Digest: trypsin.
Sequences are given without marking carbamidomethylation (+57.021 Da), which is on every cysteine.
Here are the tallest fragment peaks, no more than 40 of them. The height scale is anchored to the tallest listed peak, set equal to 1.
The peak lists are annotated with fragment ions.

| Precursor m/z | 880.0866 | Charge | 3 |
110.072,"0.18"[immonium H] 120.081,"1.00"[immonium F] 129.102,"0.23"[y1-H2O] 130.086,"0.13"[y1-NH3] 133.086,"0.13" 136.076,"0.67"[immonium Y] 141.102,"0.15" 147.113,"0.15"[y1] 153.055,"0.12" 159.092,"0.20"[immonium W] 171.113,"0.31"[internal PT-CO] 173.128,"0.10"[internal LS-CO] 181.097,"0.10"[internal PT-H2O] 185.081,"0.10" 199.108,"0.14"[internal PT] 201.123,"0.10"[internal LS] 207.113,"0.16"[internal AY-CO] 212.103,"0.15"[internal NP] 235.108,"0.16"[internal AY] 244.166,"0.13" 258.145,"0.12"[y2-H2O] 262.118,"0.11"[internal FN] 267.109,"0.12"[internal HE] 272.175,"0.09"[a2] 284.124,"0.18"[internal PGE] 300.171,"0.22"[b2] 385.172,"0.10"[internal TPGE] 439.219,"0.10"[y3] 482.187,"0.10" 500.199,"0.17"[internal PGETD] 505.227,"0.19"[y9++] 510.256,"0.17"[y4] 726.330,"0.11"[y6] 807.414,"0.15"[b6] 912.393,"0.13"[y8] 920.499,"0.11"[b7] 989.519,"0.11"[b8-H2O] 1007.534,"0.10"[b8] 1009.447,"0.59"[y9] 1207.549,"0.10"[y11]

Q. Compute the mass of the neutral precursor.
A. 2637.238 Da, obtained as 3 × (m/z − 1.00728).

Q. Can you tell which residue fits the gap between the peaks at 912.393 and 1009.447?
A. Observed difference: 97.054. Matching residue: proline (P). Residue mass: 97.053.

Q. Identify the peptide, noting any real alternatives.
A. LWLQHELSYFNPTPGETDAYEK [99%]

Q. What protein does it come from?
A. Secretoglobin, family 2B, member 2 (Scgb2b2, A0ABK0LIZ3), residues 88 to 109 (not unique: other genes encoding it, 1).

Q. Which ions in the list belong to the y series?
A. y1, y3, y4, y6, y8, y9 and y11.

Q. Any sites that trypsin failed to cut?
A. No missed cleavages.